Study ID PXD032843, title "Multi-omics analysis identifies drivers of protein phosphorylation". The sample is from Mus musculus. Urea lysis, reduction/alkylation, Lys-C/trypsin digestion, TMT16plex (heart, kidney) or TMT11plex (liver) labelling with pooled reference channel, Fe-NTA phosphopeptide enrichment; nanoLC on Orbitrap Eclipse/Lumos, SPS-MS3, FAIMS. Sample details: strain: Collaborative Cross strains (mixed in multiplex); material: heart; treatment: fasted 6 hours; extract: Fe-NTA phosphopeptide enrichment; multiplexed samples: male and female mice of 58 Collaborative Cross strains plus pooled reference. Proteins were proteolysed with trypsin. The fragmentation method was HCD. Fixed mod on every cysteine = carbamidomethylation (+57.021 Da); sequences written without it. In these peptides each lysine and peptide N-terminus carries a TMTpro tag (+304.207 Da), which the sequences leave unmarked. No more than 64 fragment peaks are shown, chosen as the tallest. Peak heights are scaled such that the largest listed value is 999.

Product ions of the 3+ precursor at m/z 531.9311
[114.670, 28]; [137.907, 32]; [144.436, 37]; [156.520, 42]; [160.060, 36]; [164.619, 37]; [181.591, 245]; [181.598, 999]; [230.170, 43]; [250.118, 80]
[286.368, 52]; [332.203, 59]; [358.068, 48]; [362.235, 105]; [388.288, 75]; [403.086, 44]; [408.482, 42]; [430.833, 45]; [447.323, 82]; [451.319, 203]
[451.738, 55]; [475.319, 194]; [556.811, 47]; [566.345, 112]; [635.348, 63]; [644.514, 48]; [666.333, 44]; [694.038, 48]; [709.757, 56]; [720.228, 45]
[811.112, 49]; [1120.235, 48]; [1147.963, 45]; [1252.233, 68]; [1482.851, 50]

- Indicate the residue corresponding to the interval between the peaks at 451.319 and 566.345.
  Gap 115.026: aspartate (D), residue mass 115.027.

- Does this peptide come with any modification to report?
  Yes - phosphorylation on S5.

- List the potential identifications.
  1. GICES[Phospho]PDK (99%)

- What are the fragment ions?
  332.20 [y3 2+] | 362.24 [b1] | 447.32 [a2] | 451.32 [y1] | 475.32 [b2] | 566.35 [y2] | 635.35 [b3]

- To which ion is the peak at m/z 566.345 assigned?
  The ion y2 gives the peak at m/z 566.345; it corresponds to the last 2 residues (DK), charge 1+.

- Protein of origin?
  Isoform 3 of Titin (Ttn, A2ASS6-3), residues 3823 to 3830.